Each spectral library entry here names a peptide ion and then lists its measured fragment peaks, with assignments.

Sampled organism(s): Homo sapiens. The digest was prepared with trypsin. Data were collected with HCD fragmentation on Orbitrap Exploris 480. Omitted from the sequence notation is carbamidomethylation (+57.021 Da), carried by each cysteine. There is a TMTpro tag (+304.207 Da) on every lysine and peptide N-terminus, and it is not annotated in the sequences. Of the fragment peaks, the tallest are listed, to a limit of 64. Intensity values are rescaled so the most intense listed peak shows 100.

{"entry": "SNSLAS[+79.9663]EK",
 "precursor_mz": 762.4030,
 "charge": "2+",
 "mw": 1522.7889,
 "peaks": [[112.051,4],[179.170,2],[230.170,10],[232.177,3],[233.180,7],[305.215,11,"whole tag"],[323.225,2],[364.252,2,"a1"],[388.288,6],[392.247,8,"b1"],[451.320,13,"y1"],[478.295,2,"a2"],[506.290,9,"b2"],[562.351,2,"y2-18"],[565.327,4,"a3"],[575.312,2,"b3-18"],[580.362,9,"y2"],[593.322,17,"b3"],[627.270,2],[649.384,12,"y3-98"],[664.341,4],[667.396,3],[677.378,1],[678.411,8,"a4"],[688.396,4,"b4-18"],[690.410,2],[699.418,2],[704.408,8],[706.405,21,"b4"],[713.413,100,"parent-98^2+"],[720.421,25,"y4-98"],[722.419,32],[738.432,2],[759.431,2,"b5-18"],[760.408,2],[777.443,14,"b5"],[794.472,2],[833.505,6,"y5-98"],[846.465,9,"b6-98"],[864.475,3],[920.537,8,"y6-98"],[947.510,2],[975.507,11,"b7-98"],[992.535,2],[993.518,7],[1034.585,6,"y7-98"],[1103.601,2],[1121.613,7],[1193.646,4],[1196.657,5],[1235.667,2],[1246.672,2],[1247.667,9],[1250.677,4],[1252.683,5],[1253.682,5],[1264.684,20],[1265.683,44],[1268.694,20],[1270.702,26],[1282.694,4],[1283.693,8],[1286.702,3],[1288.710,4]]}
Confidence: confident, 99%

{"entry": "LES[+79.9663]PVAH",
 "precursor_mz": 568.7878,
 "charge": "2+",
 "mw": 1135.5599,
 "peaks": [[110.071,55,"immonium H"],[136.076,1],[156.077,100,"y1"],[165.113,1],[166.061,2],[167.082,2],[167.092,1],[169.134,3,"int(PV-28)"],[175.119,2],[181.109,5],[192.077,2],[197.129,2,"int(PV)"],[209.103,13,"y2-18"],[227.114,41,"y2"],[230.170,3],[233.180,2],[250.119,3],[266.150,2],[268.165,1,"int(PVA)"],[278.114,2],[305.214,8,"whole tag"],[308.685,1],[326.183,1,"y3"],[334.209,5],[343.214,28],[357.212,10],[388.286,1],[390.303,8,"a1"],[392.748,13],[399.681,1],[418.298,25,"b1"],[423.235,7,"y4"],[434.257,2],[451.320,5],[466.229,2],[492.256,2,"y5-98"],[508.341,1],[519.345,3,"a2"],[519.798,6,"parent-98^2+"],[528.804,4],[547.341,11,"b2"],[598.351,1],[603.287,2],[616.362,43,"b3-98"],[616.429,1],[621.299,2,"y6-98"],[634.373,11],[669.424,2],[685.419,6],[713.416,14,"b4-98"],[784.488,16],[802.500,3],[812.483,19,"b5-98"],[830.493,7],[855.525,3],[877.455,2],[878.451,3],[881.465,2],[882.465,6,"a5"],[883.527,13,"b6-98"],[884.477,1],[901.533,5],[910.460,3,"b5"],[981.499,1,"b6"]]}
Confidence: confident, 99%

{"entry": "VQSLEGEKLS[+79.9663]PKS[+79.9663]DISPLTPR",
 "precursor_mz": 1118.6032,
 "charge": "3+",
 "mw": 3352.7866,
 "peaks": [[110.071,14],[120.081,10],[136.076,9],[138.055,100],[155.082,14],[168.066,48],[175.119,20,"y1"],[186.076,23],[204.087,54],[230.170,37],[232.177,11],[233.180,11],[242.114,16],[272.172,27,"y2"],[274.092,12],[295.177,10],[305.214,41,"whole tag"],[313.188,11],[323.172,16],[323.226,12],[341.182,12],[366.139,26],[388.287,21],[392.247,9],[404.282,22,"b1"],[418.299,15],[450.234,9],[451.320,64],[452.287,9],[458.207,15],[531.383,22],[532.342,13,"b2"],[552.280,9],[562.354,10],[570.291,12],[580.363,15],[583.357,41,"y5"],[670.389,13,"y6"],[740.440,10,"b8^2+"],[748.944,19,"y11-98^2+"],[783.474,33,"y7"],[791.459,38],[831.493,16,"b10-98^2+"],[861.498,14,"b5"],[869.459,10],[926.575,12],[1047.278,21],[1053.286,74],[1059.286,28],[1069.583,23],[1085.966,19],[1095.528,24],[1109.575,14],[1188.190,16],[1319.685,10],[1419.724,19],[1420.737,22],[1496.877,17,"y11-98"],[1498.861,17],[1501.865,26],[1511.384,9],[1518.799,11],[1661.972,13,"b10-98"],[1666.857,12]]}
Confidence: confident, 98%

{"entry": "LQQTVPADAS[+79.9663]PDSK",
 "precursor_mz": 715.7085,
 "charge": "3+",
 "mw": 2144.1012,
 "peaks": [[110.071,13],[141.102,15,"int(PA-28)"],[167.081,15],[169.097,13,"int(PA)"],[175.119,7],[195.077,9],[212.103,16],[213.087,9,"int(PD)"],[230.077,7],[230.170,13],[273.682,16],[282.108,14],[282.196,8],[284.124,37,"int(PAD)"],[305.215,19,"whole tag"],[323.135,7],[329.144,11],[337.711,8],[355.161,7,"int(PADA)"],[365.232,7],[370.717,9],[375.720,22,"y4^2+"],[379.230,37],[388.235,12],[388.286,8],[390.304,9,"a1"],[393.159,8],[410.230,21,"y5-98^2+"],[418.298,66,"b1"],[418.740,9],[421.154,7],[424.183,15],[445.749,19,"y6-98^2+"],[451.320,49,"y1"],[453.270,13],[491.136,8],[508.341,19],[538.352,83,"y2"],[538.781,11,"y8-98^2+"],[546.357,88,"b2"],[548.374,9],[578.302,16],[587.307,66,"y9-98^2+"],[646.422,8,"a3"],[653.379,41,"y3"],[666.870,28],[674.416,60,"b3"],[731.431,16],[747.468,13,"a4"],[750.432,64,"y4"],[757.453,69,"b4-18"],[775.463,100,"b4"],[799.464,17],[819.453,18,"y5-98"],[830.508,8],[846.539,18,"a5"],[856.521,29,"b5-18"],[874.532,67,"b5"],[890.491,27,"y6-98"],[905.532,11],[1005.518,15,"y7-98"],[1076.554,10,"y8-98"],[1155.599,12],[1173.607,52,"y9-98"]]}
Confidence: confident, 99%

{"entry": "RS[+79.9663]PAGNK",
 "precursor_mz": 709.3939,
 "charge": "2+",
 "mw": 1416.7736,
 "peaks": [[136.062,5],[152.057,7],[175.120,3],[230.171,4],[305.214,8,"whole tag"],[323.224,3],[388.288,5],[418.309,2],[419.293,10],[444.290,3],[451.320,5,"y1"],[461.315,8,"b1"],[488.314,2],[502.342,2],[513.311,5],[530.336,44,"b2-98"],[622.383,7,"y3"],[629.250,10],[646.409,14],[651.401,5],[651.893,12],[660.406,82,"parent-98^2+"],[669.411,100],[691.390,2],[692.373,4],[700.879,5,"parent-17^2+"],[772.464,3],[790.473,27,"y5"],[859.497,6,"y6-98"],[869.489,2,"b6-98"],[870.466,3],[877.505,3],[887.504,6],[904.529,11],[905.515,3],[1015.604,3],[1039.579,2],[1090.652,3],[1131.679,3],[1134.671,2],[1141.649,4],[1142.647,5],[1144.657,4],[1146.665,4],[1147.671,5],[1148.657,3],[1158.667,17],[1159.664,21],[1162.679,13],[1163.682,14],[1164.684,19],[1176.679,10],[1177.676,11],[1180.693,7],[1182.693,10],[1186.669,3],[1187.665,10],[1190.672,6],[1191.681,7],[1193.679,7],[1256.641,4],[1261.657,3],[1262.666,3],[1263.668,3]]}
Confidence: fairly confident, 95%